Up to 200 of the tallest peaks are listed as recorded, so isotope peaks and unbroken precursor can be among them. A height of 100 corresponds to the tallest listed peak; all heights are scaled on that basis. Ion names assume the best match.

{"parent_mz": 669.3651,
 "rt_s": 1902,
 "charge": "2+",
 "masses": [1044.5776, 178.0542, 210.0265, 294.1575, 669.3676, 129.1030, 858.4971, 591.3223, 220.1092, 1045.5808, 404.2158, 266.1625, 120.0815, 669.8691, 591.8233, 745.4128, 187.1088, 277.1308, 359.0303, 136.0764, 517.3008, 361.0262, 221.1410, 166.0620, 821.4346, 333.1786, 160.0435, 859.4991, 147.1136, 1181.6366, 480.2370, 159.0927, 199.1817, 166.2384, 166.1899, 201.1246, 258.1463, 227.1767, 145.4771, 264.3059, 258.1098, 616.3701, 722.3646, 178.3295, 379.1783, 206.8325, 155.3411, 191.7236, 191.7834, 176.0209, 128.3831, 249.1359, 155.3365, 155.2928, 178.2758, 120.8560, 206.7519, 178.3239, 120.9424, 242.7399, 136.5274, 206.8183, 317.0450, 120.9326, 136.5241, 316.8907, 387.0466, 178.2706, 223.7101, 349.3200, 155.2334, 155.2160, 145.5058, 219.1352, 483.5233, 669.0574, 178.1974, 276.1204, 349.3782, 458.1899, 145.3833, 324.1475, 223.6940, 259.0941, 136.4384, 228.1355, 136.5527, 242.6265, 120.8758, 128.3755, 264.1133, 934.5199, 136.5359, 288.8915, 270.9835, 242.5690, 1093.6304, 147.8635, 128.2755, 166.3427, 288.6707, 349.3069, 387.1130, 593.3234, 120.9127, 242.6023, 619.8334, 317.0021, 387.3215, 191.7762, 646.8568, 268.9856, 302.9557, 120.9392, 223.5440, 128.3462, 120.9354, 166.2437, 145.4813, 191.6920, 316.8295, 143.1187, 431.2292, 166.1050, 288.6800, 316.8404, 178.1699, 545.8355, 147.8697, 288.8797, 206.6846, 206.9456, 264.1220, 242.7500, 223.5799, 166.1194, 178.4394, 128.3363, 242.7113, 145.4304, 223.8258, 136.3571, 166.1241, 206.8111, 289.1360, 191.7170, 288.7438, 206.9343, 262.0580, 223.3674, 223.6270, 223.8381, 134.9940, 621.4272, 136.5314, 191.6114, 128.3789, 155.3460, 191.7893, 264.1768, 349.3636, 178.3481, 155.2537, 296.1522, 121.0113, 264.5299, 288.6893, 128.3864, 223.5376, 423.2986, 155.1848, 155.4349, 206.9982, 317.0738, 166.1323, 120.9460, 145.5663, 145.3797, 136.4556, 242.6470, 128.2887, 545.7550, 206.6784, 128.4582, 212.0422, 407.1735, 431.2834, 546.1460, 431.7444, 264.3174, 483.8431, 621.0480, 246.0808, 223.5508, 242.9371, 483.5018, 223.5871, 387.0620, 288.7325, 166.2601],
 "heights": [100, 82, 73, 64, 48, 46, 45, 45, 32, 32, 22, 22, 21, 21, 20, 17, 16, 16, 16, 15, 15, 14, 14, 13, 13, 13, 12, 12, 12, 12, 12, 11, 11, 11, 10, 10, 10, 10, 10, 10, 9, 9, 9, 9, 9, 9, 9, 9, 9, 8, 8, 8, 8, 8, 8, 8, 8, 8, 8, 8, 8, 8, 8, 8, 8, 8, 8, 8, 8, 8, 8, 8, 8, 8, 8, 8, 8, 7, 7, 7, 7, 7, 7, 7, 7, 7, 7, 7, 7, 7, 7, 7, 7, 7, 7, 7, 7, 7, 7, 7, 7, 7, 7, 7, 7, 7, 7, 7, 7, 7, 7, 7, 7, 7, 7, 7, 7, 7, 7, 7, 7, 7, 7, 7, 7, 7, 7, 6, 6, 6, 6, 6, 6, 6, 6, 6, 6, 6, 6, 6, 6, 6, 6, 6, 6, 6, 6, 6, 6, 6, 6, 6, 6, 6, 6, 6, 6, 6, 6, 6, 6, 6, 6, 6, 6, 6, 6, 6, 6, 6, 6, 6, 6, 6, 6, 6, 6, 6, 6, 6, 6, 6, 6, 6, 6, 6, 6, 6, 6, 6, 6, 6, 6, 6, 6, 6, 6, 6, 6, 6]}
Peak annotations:
- 147.1136: y1
- 333.1786: y3
- 404.2158: y4
- 517.3008: y5
- 616.3701: y6
- 745.4128: y7
- 858.4971: y8
- 1044.5776: y9
- 1181.6366: y10
- 591.3223: y10^2+
- 294.1575: b2
- 480.2370: b3
- 593.3234: b4
- 722.3646: b5
- 821.4346: b6
- 934.5199: b7
- 258.1463: y2-H2O
- 129.1030: a1
- 266.1625: a2
- 669.3676: precursor^2+
- 258.1098: int. AGE
- 159.0927: imm W
- 591.8233: y10^2+ isotope
- 669.8691: precursor^2+ isotope
- 859.4991: y8 isotope
- 1045.5808: y9 isotope
ID: [+57.0215]-VHWLEVLAGEK - fair

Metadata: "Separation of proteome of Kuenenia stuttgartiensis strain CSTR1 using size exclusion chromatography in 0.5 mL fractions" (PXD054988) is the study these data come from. The sample comes from Candidatus Kuenenia stuttgartensis. Recorded for this sample: run type: fraction series; strain: CSTR1; material: cell extract; extract: size exclusion fraction F3 (0.5 mL); fraction: F3. Protease used: trypsin. The measurements used Orbitrap Fusion as the mass spectrometer and HCD for fragmentation.